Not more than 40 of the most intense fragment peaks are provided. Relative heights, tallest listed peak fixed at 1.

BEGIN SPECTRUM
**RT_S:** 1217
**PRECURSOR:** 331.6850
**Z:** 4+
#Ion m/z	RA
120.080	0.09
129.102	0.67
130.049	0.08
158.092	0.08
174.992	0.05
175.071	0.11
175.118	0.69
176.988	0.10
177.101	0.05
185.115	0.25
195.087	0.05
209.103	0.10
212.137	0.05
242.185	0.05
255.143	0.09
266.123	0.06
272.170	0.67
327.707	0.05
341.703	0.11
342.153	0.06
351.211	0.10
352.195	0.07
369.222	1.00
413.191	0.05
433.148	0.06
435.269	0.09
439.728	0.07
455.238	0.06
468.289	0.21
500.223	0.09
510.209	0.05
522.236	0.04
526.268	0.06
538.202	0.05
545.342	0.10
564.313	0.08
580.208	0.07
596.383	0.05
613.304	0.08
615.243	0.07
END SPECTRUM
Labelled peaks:
m/z 175.118: y1
m/z 272.170: y2
m/z 369.222: y3
m/z 185.115: y3++
m/z 468.289: y4
m/z 596.383: y5
m/z 615.243: b6
m/z 158.092: y1-NH3
m/z 255.143: y2-NH3
m/z 351.211: y3-H2O
m/z 352.195: y3-NH3
m/z 175.071: a2
m/z 195.087: internal HG
m/z 209.103: internal AH
m/z 242.185: internal LK
m/z 266.123: internal AHG
m/z 342.153: internal HGF
m/z 413.191: internal AHGF
m/z 455.238: internal HGFL
m/z 120.080: immonium F
Sequence: DSAHGFLKVPPR
Probability: 99%
Calculated monoisotopic mass: 1322.7095 Da | Mass error: +1.0 ppm | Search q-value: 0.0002 | Protein: Serotransferrin (TF, P02787) | Location: 316-327 | Organism: Homo sapiens | Precursor neutral mass: 1322.711 Da | Residues the ladder does not order: D1-F6

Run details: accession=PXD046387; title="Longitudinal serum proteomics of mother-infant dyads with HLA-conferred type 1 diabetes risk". This one is from Homo sapiens. Experimental condition: material: serum; clinical group: HLA-conferred type 1 diabetes risk; time: time of delivery. Peptides were generated by digestion with trypsin. Instrument: Q Exactive HF (fragmentation by HCD).